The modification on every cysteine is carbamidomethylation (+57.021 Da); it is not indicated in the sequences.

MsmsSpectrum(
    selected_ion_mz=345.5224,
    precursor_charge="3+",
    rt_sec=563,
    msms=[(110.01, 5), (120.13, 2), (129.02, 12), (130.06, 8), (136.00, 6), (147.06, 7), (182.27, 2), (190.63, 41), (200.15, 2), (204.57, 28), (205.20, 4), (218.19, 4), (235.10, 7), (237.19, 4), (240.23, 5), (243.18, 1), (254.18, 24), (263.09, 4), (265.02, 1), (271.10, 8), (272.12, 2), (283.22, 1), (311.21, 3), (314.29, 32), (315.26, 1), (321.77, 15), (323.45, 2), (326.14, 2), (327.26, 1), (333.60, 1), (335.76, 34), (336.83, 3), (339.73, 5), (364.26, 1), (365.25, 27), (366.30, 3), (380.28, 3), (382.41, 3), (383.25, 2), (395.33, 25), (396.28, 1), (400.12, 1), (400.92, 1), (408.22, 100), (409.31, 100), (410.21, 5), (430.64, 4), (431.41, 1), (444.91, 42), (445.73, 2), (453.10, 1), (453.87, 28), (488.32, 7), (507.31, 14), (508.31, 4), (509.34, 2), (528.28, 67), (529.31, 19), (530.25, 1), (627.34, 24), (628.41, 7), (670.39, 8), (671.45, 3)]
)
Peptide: RGGHVYFAK (prob. 99%)
Mods: none
Elemental formula: C48H71N15O11
Monoisotopic mass: 1033.5457 Da
Error: -0.4 ppm
Matched intensity: 61%
Cleavages seen: 6 of 8
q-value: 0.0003
Protein match: Lactate utilization protein B (lutB, O07021)
Location: 80-88
Observed mass: 1033.545 Da
Stretches of unproven order: R1-G3
Ion assignments: 110.01 -> H immonium, 120.13 -> F immonium, 129.02 -> a1 or y1-H2O, 147.06 -> y1, 200.15 -> y2-H2O, 204.57 -> b4++, 218.19 -> y2, 254.18 -> b5++ or b3-NH3, 271.10 -> b3, 314.29 -> y5++, 335.76 -> b6++, 365.25 -> y3, 366.30 -> y3 isotope, 408.22 -> b4, 444.91 -> b8++, 507.31 -> b5, 508.31 -> b5 isotope, 528.28 -> y4, 529.31 -> y4 isotope, 627.34 -> y5, 628.41 -> y5 isotope, 670.39 -> b6, 671.45 -> b6 isotope

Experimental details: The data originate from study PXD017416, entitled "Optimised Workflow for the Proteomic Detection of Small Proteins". Sample: Bacillus subtilis subsp. subtilis str. 168. The sample: strain: 168 trp+; material: cells (intracellular proteins); extract: Lys-C digest; method: LTQ Orbitrap Elite, CID. The method of fragmentation was CID. MS2 resolution: low (0.5 m/z tolerance).